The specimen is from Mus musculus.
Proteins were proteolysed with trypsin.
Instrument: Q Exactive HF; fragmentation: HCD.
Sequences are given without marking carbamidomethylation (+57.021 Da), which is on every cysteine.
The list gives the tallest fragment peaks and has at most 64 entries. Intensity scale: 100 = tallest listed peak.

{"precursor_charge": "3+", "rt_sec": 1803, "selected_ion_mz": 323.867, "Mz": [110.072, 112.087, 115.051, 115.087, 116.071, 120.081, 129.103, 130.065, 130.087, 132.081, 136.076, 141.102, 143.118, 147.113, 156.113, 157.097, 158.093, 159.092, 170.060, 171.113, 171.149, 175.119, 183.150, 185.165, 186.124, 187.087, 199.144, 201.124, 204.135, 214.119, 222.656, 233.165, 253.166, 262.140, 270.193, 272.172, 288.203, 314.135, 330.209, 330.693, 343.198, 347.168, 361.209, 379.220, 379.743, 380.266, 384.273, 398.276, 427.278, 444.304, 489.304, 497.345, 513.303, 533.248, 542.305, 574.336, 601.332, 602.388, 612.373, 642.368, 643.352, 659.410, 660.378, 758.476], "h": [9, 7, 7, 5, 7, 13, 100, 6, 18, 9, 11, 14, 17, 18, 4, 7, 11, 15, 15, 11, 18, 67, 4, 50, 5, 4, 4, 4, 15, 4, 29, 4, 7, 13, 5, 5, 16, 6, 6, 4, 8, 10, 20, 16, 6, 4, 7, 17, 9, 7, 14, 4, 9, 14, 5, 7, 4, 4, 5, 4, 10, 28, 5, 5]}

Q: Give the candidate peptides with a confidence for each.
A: LVPTDLRR - confident, 98%

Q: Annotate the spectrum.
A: y1 (175.119), a2 (185.165), y3++ (222.656), y6++ (379.220), y1-NH3 (158.093), y5-NH3 (643.352), y3-NH3 (427.278), imm. R-NH3 (112.087), y3 (444.304), int. PTD (314.135), y5 (660.378), y4-NH3 (542.305), y5-H2O (642.368), y5++ (330.693)
Likely also present: GGVVGIKVDK (3+, m/z 324.54): b2 (115.051), y1 (147.113), b3 (214.119), y2 (262.140), y3 (361.209), y4 (489.304), y5 (602.388), y6 (659.410), y7 (758.476)